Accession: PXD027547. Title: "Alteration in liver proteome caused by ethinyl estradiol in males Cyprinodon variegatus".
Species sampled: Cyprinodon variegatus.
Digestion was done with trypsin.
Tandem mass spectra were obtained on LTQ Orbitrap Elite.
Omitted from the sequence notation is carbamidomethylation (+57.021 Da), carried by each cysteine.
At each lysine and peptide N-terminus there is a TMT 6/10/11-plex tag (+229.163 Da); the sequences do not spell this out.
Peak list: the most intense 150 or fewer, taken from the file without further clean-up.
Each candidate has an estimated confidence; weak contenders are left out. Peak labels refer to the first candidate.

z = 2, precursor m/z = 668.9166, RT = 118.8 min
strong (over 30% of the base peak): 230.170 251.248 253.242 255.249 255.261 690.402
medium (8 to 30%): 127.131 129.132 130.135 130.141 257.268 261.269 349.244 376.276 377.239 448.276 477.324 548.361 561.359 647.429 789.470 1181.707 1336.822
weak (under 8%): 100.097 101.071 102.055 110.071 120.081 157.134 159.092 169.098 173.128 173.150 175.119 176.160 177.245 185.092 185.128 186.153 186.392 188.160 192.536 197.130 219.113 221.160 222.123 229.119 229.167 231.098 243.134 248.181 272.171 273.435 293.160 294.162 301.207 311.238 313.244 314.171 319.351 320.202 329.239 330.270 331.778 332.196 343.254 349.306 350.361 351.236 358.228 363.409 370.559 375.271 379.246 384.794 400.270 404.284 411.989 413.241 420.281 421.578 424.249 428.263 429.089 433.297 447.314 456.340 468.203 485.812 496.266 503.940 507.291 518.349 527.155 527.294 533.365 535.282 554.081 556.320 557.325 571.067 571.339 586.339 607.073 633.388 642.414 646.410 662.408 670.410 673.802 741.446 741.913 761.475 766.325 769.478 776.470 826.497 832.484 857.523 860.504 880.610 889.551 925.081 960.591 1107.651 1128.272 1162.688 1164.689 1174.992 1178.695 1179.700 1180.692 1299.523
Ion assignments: 376.276 = y1 +K; 477.324 = y2 +T; 548.361 = y3 +A; 647.429 = y4 +V; 776.470 = y5 +E; 889.551 = y6 +L; 960.591 = y7 +A; 377.239 = b1 +F; 448.276 = b2 +A; 561.359 = b3 +L; 690.402 = b4 +E; 789.470 = b5 +V; 860.504 = b6 +A; 349.244 = a1; 420.281 = a2; 533.365 = a3; 662.408 = a4; 761.475 = a5; 1336.822 = precursor; 314.171 = internal ALE; 413.241 = internal ALEV; 102.055 = Imm-E; 120.081 = Imm-F; 230.170 = cleaved tag; 127.131 = reporter; 129.132 = reporter; 130.135 = reporter; 130.141 = reporter
Proposed peptide: FALEVATK
Certainty: 99%
Modified residues: only the fixed ones
Formula: C57[13C]8H107N11[15N]2O16
Error: +1.4 ppm
Matched intensity: 44%
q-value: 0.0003
From protein: Aminopeptidase (A0A3Q2E5U5)
Position in protein: 295-302
Species: Cyprinodon variegatus
Neutral mass: 1335.819 Da